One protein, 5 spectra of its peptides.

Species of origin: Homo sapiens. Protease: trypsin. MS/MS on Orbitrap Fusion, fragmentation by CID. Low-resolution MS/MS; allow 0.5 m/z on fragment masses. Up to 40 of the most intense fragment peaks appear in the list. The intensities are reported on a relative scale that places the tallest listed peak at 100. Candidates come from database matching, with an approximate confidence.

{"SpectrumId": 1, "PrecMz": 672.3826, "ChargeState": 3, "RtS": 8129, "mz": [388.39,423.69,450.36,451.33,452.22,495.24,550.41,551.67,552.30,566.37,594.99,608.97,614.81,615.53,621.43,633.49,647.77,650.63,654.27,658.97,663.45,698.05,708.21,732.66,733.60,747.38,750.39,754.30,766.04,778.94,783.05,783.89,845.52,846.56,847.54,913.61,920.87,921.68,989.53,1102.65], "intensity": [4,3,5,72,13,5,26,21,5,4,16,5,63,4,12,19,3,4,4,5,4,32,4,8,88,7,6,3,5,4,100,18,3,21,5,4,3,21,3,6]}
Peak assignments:
y1 451.33
y2 550.41
y3 621.43
y4 750.39
y5 913.61
b7 989.53
b7^2 495.24
b8 1102.65
b8^2 551.67
b10^2 698.05
b11^2 733.60
b12^2 783.05
b9^2 or y9-18^2 633.49
y1 M+1 452.22
Proposed sequence: (tmtpro)-ALQDGAELYEAVK(tmtpro)
Match probability: 0.99
Runners-up: -

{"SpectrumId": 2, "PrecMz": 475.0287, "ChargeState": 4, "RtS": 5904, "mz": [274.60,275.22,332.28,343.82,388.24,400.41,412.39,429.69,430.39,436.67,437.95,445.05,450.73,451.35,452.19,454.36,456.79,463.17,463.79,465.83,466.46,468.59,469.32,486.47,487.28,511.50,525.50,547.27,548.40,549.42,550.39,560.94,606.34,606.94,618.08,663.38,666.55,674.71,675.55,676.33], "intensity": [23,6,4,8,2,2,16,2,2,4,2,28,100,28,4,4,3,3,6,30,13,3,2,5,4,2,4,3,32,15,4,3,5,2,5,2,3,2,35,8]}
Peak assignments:
y1 451.35
y2 548.40
y2^2 274.60
y3 663.38
b8^3 412.39
b9^3 or y9^3 450.73
y1 M+1 452.19
Proposed sequence: (tmtpro)-LMHILHANDPK(tmtpro)
Match probability: 0.99
Runners-up: -

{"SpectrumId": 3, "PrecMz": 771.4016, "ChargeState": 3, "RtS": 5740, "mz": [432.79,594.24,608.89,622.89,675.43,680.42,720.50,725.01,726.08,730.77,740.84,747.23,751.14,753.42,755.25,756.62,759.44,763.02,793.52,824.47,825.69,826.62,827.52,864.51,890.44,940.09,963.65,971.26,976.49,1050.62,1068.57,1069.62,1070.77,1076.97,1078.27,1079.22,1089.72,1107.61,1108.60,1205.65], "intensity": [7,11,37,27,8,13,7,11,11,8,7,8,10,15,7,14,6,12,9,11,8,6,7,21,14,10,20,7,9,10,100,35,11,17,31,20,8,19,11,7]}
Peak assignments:
y7 824.47
y9 1068.57
y10 1205.65
y12^2 675.43
y13^2 725.01
b4 680.42
b5 793.52
b6 864.51
b6^2 432.79
b7 963.65
b8 1050.62
b9 1107.61
b14^2 890.44
b15^2 940.09
b9-18 1089.72
b10^2 or y11-18^2 622.89
b9 M+1 1108.60
Proposed sequence: (tmtpro)-SSSNLAVSGHPFYQVSATR
Match probability: 0.99
Runners-up: -

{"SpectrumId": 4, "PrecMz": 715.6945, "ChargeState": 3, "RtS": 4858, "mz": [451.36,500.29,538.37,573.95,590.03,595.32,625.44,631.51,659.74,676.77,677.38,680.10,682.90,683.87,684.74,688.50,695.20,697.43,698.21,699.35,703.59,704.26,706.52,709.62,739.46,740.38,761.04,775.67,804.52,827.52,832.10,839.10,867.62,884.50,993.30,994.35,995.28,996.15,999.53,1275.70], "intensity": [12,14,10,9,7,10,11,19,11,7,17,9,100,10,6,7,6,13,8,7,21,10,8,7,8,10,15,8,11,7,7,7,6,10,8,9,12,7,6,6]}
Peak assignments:
y1 451.36
y2 538.37
y3 625.44
y5 827.52
y6 884.50
y9 1275.70
b8^2 631.51
b9^2 659.74
b10^2 703.59
b11^2 761.04
b12^2 804.52
b4-18 739.46
b13-18^2 839.10
y7^2 or b6^2 500.29
y8^2 or b7^2 573.95
y4 or b4-17 740.38
Proposed sequence: (tmtpro)-NSHNLEFDGSDSSK(tmtpro)
Match probability: 0.99
Runners-up: -

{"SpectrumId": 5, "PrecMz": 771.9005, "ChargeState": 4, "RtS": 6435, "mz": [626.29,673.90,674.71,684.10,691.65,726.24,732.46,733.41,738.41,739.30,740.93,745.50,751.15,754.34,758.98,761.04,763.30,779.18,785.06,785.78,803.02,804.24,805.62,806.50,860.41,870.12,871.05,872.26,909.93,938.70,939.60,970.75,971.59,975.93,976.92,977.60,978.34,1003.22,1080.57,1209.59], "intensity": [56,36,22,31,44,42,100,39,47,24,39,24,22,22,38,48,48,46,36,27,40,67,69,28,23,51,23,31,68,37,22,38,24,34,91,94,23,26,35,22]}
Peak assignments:
y6 732.46
y10^2 740.93
y11^2 805.62
y12^2 870.12
y13^2 938.70
y13^3 626.29
y14^2 1003.22
b6 1080.57
b7 1209.59
b8^2 673.90
b9^2 738.41
b10^2 803.02
y17^3 or b4 804.24
y6 M+1 733.41
Proposed sequence: (tmtpro)-IQEEFEEHEENTTK(tmtpro)PYLPSR
Match probability: 0.99
Runners-up: -

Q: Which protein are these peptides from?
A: Breast cancer type 2 susceptibility protein (BRCA2, P51587).